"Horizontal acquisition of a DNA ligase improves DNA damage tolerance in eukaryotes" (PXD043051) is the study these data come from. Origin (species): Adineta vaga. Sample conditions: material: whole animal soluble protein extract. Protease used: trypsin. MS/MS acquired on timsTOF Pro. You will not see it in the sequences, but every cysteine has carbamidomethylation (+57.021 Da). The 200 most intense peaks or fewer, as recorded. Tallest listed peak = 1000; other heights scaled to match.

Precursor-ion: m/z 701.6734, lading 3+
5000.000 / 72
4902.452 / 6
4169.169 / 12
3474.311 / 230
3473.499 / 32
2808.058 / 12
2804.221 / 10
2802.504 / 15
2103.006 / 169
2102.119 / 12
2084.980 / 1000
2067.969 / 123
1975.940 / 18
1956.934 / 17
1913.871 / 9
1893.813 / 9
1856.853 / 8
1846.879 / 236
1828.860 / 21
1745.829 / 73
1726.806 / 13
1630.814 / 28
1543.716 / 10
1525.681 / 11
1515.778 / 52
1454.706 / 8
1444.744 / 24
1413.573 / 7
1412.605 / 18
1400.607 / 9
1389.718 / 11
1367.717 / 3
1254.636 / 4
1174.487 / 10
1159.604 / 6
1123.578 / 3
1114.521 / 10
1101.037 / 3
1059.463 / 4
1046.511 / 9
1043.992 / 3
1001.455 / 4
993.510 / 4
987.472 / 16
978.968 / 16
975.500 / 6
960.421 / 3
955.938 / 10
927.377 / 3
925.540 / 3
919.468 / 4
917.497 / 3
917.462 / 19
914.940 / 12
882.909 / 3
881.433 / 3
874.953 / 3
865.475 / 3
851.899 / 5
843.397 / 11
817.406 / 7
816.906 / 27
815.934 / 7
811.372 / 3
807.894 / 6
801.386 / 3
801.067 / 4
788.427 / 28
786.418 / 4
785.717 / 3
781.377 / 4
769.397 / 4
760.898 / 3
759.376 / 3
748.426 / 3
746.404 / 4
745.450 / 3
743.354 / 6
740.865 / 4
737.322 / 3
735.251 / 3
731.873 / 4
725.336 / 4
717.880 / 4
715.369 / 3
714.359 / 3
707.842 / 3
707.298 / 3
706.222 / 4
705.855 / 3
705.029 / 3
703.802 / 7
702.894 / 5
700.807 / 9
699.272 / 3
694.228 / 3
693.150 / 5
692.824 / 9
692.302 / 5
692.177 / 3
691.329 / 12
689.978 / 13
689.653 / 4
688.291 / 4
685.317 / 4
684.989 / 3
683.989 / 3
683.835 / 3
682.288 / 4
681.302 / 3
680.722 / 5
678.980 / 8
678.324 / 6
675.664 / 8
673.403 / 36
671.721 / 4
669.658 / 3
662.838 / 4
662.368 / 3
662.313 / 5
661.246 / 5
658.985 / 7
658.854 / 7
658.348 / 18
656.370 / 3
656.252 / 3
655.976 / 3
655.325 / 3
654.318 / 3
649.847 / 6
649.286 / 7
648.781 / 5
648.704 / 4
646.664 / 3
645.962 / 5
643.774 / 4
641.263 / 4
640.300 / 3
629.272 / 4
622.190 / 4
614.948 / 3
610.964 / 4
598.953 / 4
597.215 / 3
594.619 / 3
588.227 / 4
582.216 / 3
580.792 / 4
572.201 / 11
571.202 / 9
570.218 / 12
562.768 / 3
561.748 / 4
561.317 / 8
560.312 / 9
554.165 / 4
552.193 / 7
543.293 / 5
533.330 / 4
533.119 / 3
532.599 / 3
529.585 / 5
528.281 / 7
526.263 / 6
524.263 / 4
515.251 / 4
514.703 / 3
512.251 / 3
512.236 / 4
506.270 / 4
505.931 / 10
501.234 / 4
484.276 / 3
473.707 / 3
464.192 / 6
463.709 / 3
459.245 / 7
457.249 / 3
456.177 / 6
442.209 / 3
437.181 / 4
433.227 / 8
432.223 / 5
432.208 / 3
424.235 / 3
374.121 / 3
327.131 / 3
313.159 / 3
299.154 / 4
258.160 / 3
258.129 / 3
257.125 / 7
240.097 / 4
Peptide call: QQTDDAERIEEDLKQER (0.99)
Modified residues: none | Elemental formula: C84H139N27O36 | Monoisotopic mass: 2101.9876 Da | Mass error: +5.1 ppm | Backbone bonds with an ion: 14 of 16 | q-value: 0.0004 | Order not shown by the fragments: Q15-R17
Marked peaks:
mz,ion
432.223,y3 +QER
560.312,y4 +K
673.403,y5 +L
788.427,y6 +D
917.462,y7 +E
459.245,y7++
1046.511,y8 +E
1159.604,y9 +I
658.348,y10++ +R
1444.744,y11 +E
1515.778,y12 +A
1630.814,y13 +D
1745.829,y14 +D
1846.879,y15 +T
658.985,y16+++ +Q
257.125,b2 +QQ
588.227,b5 +TDD
543.293,y4-NH3
656.370,y5-NH3
515.251,y8-NH3++
649.847,y10-NH3++
714.359,y11-NH3++
1828.860,y15-H2O
914.940,y15-H2O++
1956.934,y16-H2O
978.968,y16-H2O++
240.097,b2-NH3
456.177,b4-NH3
570.218,b5-H2O
571.202,b5-NH3
927.377,b8-NH3
463.709,b8-H2O++
464.192,b8-NH3++
649.286,b11-H2O++
1412.605,b12-H2O
1413.573,b12-NH3
707.298,b12-NH3++
1525.681,b13-H2O
955.938,b16-H2O++
2103.006,prec
374.121,int. EED
528.281,int. ERIE
258.129,b2 isotope
658.854,y10++ isotope